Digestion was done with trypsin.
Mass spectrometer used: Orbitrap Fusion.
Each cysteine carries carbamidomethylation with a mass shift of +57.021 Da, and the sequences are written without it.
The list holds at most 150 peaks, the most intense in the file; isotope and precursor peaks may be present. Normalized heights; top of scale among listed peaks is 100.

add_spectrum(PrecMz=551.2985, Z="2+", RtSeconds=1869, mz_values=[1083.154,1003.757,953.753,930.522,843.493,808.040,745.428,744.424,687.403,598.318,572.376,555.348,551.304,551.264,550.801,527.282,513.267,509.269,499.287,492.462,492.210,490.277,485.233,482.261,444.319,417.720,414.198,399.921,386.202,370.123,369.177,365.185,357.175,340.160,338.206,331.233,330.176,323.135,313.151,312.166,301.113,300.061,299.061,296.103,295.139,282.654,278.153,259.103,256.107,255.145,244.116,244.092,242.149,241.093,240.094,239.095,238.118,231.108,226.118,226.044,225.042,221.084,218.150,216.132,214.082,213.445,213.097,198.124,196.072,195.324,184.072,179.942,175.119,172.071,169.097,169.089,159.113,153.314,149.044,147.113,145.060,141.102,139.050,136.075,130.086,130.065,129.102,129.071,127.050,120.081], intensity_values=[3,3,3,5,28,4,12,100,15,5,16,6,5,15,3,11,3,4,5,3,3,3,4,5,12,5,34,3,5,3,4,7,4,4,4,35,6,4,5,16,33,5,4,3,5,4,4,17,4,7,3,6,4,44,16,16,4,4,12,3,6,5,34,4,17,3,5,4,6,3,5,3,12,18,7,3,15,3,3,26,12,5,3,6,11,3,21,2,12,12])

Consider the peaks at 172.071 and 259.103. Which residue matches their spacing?
Delta = 87.032; match: serine (S) (residue mass 87.032).

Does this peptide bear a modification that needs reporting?
None to report.

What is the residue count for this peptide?
12 residues long.

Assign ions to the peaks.
ion	m/z
y1	147.113
y2	218.150
y3	331.233
y4	444.319
y5	572.376
y6	687.403
y7	744.424
y8	843.493
y9	930.522
b3	172.071
b4	259.103
y1-H2O	129.102
y1-NH3	130.086
y5-NH3	555.348
b4-H2O	241.093
b5-H2O	340.160
a4	231.108
internal-GS-H2O	127.050
internal-GS	145.060
internal-QL	242.149
internal-DQ	244.092
internal-GDQ	301.113
internal-DQL	357.175
internal-GDQL	414.198
y7 13C	745.428

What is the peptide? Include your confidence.
GGGSVGDQLLAK
Estimated probability: 99%
Alternative assignments: nothing close

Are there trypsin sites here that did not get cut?
Missed sites: 0.

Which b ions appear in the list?
b3 and b4.